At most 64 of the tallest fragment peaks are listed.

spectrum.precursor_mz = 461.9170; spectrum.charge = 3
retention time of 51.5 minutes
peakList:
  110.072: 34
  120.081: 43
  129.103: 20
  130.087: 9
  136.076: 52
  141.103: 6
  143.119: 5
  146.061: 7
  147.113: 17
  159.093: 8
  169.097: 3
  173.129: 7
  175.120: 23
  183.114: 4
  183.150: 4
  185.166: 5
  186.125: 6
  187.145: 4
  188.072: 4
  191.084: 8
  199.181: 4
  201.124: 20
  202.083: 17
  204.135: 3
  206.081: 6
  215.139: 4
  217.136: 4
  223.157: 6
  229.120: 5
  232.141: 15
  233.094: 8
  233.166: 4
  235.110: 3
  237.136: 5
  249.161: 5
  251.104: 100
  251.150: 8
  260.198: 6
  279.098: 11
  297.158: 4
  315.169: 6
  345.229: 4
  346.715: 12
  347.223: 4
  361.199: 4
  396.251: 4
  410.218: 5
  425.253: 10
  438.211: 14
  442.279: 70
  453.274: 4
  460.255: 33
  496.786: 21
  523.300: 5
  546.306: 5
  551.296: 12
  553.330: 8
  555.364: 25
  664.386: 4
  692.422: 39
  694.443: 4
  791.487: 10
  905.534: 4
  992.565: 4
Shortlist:
- DYISNVHIPGLR, high, 99%
Mods: none; Formula: C62H98N18O18; Calculated mass: 1382.7306 Da; Precursor mass error: -1.1 ppm; Precursor neutral mass: 1382.729 Da
Peak labels:
* 110.072 = immonium H
* 136.076 = immonium Y
* 173.129 = IS-CO internal
* 175.120 = y1
* 183.114 = IS-H2O internal
* 201.124 = IS internal
* 202.083 = SN internal
* 223.157 = HI-CO internal
* 237.136 = VH internal
* 251.104 = a2
* 251.150 = HI internal
* 279.098 = b2
* 297.158 = ISN-H2O internal
* 315.169 = ISN internal
* 345.229 = y3
* 346.715 = y6++
* 396.251 = y7++
* 425.253 = y4-NH3
* 438.211 = SNVH internal
* 442.279 = y4
* 453.274 = y8++
* 496.786 = y9++
* 553.330 = y10++
* 555.364 = y5
* 692.422 = y6
* 791.487 = y7
* 905.534 = y8
* 992.565 = y9

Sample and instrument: Digestion of the proteins employed trypsin. The spectra were recorded with HCD fragmentation.